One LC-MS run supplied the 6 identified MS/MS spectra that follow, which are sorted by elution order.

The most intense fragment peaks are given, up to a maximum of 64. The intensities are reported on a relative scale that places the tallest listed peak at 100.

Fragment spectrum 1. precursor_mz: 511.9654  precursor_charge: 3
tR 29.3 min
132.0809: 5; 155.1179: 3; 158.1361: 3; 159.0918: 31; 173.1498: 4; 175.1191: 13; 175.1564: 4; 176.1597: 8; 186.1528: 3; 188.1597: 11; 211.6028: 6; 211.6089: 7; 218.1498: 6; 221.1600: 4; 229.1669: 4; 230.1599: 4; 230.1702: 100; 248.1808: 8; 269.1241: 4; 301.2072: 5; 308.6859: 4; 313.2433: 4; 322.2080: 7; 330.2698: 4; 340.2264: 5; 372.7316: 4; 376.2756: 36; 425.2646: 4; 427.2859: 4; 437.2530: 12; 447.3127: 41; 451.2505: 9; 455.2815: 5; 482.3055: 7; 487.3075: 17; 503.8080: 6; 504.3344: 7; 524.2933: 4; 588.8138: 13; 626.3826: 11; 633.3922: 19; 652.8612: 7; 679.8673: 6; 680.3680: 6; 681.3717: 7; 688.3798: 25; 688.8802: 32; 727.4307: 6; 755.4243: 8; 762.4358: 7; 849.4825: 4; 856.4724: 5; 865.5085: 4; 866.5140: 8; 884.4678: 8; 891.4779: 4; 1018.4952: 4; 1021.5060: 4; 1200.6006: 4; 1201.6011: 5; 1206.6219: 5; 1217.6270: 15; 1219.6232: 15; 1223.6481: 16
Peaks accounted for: 376.2756 -> y1, 447.3127 -> y2, 633.3922 -> y3, 762.4358 -> y4, 891.4779 -> y5, 524.2933 -> y6²⁺, 588.8138 -> y7²⁺, 487.3075 -> b2, 322.2080 -> b3²⁺, 451.2505 -> b5²⁺, 308.6859 -> y3-NH3²⁺, 626.3826 -> b3-NH3, 755.4243 -> b4-NH3, 884.4678 -> b5-NH3, 330.2698 -> a1, 159.0918 -> imm(W), 230.1702 -> cleaved tag
What it could be:
- [+229.1629]-KEREEWAK[+229.1629] | 95%
Protein's organism: Mus musculus

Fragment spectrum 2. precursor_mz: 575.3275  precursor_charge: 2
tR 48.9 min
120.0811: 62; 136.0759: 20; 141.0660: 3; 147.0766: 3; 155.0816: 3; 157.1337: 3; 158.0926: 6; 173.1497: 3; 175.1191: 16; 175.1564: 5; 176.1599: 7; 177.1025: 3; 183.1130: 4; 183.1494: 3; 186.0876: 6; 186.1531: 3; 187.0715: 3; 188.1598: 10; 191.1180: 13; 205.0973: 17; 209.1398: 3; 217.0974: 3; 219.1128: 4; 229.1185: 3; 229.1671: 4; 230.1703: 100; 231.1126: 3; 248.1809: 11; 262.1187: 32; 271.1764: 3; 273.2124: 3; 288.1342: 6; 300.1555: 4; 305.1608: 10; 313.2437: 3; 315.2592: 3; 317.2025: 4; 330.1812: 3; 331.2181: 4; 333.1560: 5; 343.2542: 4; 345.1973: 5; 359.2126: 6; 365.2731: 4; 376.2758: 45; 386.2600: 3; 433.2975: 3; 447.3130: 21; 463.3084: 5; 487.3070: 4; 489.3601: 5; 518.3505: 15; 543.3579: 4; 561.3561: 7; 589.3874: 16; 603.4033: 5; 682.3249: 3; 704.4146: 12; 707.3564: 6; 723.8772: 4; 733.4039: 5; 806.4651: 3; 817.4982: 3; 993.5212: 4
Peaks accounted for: 376.2758 -> y1, 447.3130 -> y2, 518.3505 -> y3, 589.3874 -> y4, 704.4146 -> y5, 817.4982 -> y6, 205.0973 -> b2, 262.1187 -> b3, 333.1560 -> b4, 177.1025 -> a2, 305.1608 -> a4, 186.0876 -> int GGA, 300.1555 -> int ALD, 120.0811 -> imm(F), 230.1703 -> cleaved tag
What it could be:
- FGGALDAAAK[+229.1629] | 99%
Protein's organism: Mus musculus

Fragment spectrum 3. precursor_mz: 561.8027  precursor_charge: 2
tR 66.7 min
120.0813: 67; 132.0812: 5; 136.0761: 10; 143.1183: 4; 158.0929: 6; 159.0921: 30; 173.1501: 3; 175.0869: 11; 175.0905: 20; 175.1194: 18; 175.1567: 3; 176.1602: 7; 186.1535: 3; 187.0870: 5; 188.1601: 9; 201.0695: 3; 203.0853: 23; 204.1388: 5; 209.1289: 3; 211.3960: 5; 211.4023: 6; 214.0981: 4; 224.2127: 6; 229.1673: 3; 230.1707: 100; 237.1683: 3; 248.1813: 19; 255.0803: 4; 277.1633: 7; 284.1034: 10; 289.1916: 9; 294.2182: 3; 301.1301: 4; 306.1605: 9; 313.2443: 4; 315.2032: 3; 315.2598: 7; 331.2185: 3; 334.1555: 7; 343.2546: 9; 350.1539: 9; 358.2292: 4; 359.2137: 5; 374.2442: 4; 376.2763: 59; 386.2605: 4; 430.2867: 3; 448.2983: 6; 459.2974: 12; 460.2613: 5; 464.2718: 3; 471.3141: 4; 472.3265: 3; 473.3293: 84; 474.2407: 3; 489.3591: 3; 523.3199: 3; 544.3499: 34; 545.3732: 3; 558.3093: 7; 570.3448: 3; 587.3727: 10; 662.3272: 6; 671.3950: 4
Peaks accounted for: 376.2763 -> y1, 473.3293 -> y2, 587.3727 -> y3, 203.0853 -> b2, 350.1539 -> b3, 570.3448 -> y3-NH3, 175.0905 -> a2, 301.1301 -> int WN, 306.1605 -> int FW-CO, 334.1555 -> int FW, 120.0813 -> imm(F), 159.0921 -> imm(W), 230.1707 -> cleaved tag
What it could be:
- MAFWNPK[+229.1629] | 95%

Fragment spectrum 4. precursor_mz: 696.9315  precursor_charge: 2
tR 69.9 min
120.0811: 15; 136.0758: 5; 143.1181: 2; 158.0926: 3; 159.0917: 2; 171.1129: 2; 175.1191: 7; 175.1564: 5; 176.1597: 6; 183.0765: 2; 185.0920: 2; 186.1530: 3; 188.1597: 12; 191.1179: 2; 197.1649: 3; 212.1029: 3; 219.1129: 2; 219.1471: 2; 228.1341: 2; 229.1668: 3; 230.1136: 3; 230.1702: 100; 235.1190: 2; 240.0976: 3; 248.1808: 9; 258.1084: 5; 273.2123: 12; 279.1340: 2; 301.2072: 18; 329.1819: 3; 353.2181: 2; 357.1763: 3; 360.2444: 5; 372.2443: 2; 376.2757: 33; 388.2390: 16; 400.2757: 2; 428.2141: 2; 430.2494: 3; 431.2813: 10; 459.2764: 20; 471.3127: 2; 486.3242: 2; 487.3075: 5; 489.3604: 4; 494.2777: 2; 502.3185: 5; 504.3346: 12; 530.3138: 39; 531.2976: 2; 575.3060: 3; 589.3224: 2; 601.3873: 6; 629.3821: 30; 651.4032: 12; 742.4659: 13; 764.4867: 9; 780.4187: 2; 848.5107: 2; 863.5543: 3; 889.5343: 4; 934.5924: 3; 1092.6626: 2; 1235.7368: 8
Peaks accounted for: 376.2757 -> y1, 504.3346 -> y2, 651.4032 -> y3, 764.4867 -> y4, 863.5543 -> y5, 934.5924 -> y6, 1092.6626 -> y8, 301.2072 -> b1, 388.2390 -> b2, 459.2764 -> b3, 530.3138 -> b4, 629.3821 -> b5, 742.4659 -> b6, 889.5343 -> b7, 486.3242 -> y2-H2O, 487.3075 -> y2-NH3, 273.2123 -> a1, 360.2444 -> a2, 431.2813 -> a3, 502.3185 -> a4, 601.3873 -> a5, 143.1181 -> int AV-CO, 171.1129 -> int AV, 212.1029 -> int SAA-H2O, 230.1136 -> int SAA, 329.1819 -> int SAAV, 120.0811 -> imm(F), 230.1702 -> cleaved tag
What it could be:
- [+229.1629]-ASAAVLFQK[+229.1629] | 99%
Protein's organism: Mus musculus

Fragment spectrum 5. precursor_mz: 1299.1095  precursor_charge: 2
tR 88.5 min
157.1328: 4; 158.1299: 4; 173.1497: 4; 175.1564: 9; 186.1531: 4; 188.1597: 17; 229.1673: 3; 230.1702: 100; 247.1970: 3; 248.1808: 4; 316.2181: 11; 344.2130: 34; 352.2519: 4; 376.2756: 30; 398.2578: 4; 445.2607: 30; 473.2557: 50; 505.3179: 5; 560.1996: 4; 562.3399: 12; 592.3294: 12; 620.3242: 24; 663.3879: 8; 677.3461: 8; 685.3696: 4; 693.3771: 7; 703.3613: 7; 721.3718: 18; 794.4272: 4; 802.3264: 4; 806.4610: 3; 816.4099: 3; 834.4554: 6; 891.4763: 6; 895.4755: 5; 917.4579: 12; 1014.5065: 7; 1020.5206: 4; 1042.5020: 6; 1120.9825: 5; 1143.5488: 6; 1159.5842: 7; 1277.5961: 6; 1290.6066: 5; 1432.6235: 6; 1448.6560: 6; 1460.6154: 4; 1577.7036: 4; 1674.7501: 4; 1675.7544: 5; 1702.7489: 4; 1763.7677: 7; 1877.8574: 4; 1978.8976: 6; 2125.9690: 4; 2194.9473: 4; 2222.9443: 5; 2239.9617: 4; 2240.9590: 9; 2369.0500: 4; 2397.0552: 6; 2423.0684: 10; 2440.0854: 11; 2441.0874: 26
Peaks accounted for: 376.2756 -> y1, 505.3179 -> y2, 562.3399 -> y3, 663.3879 -> y4, 794.4272 -> y5, 895.4755 -> y6, 1159.5842 -> y8, 1448.6560 -> y10, 1577.7036 -> y11, 1763.7677 -> y13, 344.2130 -> b1, 473.2557 -> b2, 620.3242 -> b3, 721.3718 -> b4, 834.4554 -> b5, 891.4763 -> b6, 1020.5206 -> b7, 1702.7489 -> b12, 703.3613 -> b4-H2O, 316.2181 -> a1, 445.2607 -> a2, 592.3294 -> a3, 693.3771 -> a4, 806.4610 -> a5, 1674.7501 -> a12, 1290.6066 -> p-NH3²⁺, 230.1702 -> cleaved tag, 1675.7544 -> a12+i
What it could be:
- [+229.1629]-NEFTLGEEC[+57.0215]ELETMTGEK[+229.1629] with a sodium ion in place of a proton (+21.982 Da); the site is not settled | 90%
Protein's organism: Mus musculus

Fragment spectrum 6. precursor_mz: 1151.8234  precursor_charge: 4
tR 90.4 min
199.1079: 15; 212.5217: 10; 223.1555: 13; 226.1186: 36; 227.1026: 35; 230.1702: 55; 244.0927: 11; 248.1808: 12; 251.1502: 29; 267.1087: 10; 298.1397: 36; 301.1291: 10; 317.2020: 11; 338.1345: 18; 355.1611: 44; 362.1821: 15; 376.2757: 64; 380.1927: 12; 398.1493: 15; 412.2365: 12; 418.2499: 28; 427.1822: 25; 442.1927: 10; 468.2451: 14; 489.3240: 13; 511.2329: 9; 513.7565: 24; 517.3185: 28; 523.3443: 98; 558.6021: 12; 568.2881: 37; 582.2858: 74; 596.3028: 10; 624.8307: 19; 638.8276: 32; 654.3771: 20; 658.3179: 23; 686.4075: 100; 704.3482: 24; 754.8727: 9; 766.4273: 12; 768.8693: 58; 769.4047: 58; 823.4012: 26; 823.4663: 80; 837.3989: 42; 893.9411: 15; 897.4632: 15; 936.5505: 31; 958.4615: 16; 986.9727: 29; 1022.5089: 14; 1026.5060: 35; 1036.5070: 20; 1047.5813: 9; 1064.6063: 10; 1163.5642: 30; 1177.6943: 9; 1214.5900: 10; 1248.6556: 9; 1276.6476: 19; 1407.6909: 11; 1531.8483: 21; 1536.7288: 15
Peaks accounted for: 376.2757 -> y1, 523.3443 -> y2, 686.4075 -> y3, 823.4663 -> y4, 412.2365 -> y4²⁺, 936.5505 -> y5, 1064.6063 -> y6, 1177.6943 -> y7, 1531.8483 -> y10, 766.4273 -> y10²⁺, 317.2020 -> b1, 418.2499 -> b2, 517.3185 -> b3, 654.3771 -> b4, 769.4047 -> b5, 897.4632 -> b6, 1026.5060 -> b7, 513.7565 -> b7²⁺, 1163.5642 -> b8, 582.2858 -> b8²⁺, 1276.6476 -> b9, 638.8276 -> b9²⁺, 1407.6909 -> b10, 704.3482 -> b10²⁺, 1536.7288 -> b11, 768.8693 -> b11²⁺, 837.3989 -> b12²⁺, 558.6021 -> b12³⁺, 893.9411 -> b13²⁺, 958.4615 -> b14²⁺, 986.9727 -> b15²⁺, 658.3179 -> b15³⁺, 1036.5070 -> b16²⁺, 1214.5900 -> b19²⁺, 1047.5813 -> y6-NH3, 489.3240 -> a3, 1248.6556 -> a9, 199.1079 -> int PE-CO, 223.1555 -> int HI-CO, 226.1186 -> int QP, 227.1026 -> int PE, 244.0927 -> int DQ, 251.1502 -> int HI, 267.1087 -> int EH, 298.1397 -> int PEA, 301.1291 -> int HY, 355.1611 -> int QPE, 362.1821 -> int EHI-H2O, 380.1927 -> int EHI, 398.1493 -> int MEH, 427.1822 -> int PEAE, 442.1927 -> int SPQE, 468.2451 -> int PQEL, 511.2329 -> int EHIM, 596.3028 -> int PQELQ, 230.1702 -> cleaved tag
What it could be:
- [+229.1629]-STVHDQEHIMEHLEGVIDQPEAEMSPQELQLHYFK[+229.1629] via the M+1 peak | 98%
Protein's organism: Mus musculus

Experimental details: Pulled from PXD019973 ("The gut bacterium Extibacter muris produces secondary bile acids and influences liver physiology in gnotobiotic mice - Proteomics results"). The sample was prepared from Mus musculus. Recorded for this sample: material: liver. Protease used: trypsin. The instrument was Q Exactive HF.